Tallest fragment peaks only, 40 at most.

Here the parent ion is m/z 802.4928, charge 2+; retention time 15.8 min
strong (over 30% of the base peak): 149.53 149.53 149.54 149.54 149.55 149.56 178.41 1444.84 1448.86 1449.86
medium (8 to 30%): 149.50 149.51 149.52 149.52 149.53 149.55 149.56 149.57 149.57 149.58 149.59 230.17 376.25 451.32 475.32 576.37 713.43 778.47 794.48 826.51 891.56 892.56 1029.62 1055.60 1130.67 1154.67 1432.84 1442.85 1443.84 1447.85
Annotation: [(451.32, "y1"), (778.47, "y4"), (891.56, "y5"), (376.25, "b1"), (475.32, "b2"), (576.37, "b3"), (713.43, "b4"), (826.51, "b5"), (892.56, "y5 isotope")]
Top hit: (+304.21)-AVTHLNNVK(+304.21)
Confidence: fairly high
PTMs: a TMTpro tag on the N-terminus and a TMTpro tag on K9; Molecular formula: C59[13C]14H124N16[15N]4O19; Monoisotopic mass: 1602.9703 Da; Share of listed intensity explained: 13%; Bonds covered: 6 of 8; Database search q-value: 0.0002; Source protein: Heterogeneous nuclear ribonucleoprotein L-like (HNRNPLL, Q8WVV9); Residues: 388-396; Organism: Homo sapiens

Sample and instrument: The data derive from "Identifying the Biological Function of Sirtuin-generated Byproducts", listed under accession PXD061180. organism=Homo sapiens. Sample conditions: strain: HCT116; material: cell lysate; extract: soluble fraction after 48-58 °C heat gradient; multiplexed treatments: water control, O-acetyl-ADP-ribose, ADP-ribose, nicotinamide, NAD, AMP (1 mM each). Proteins were digested with trypsin. Spectra were acquired by HCD fragmentation; the instrument was Orbitrap Fusion Lumos.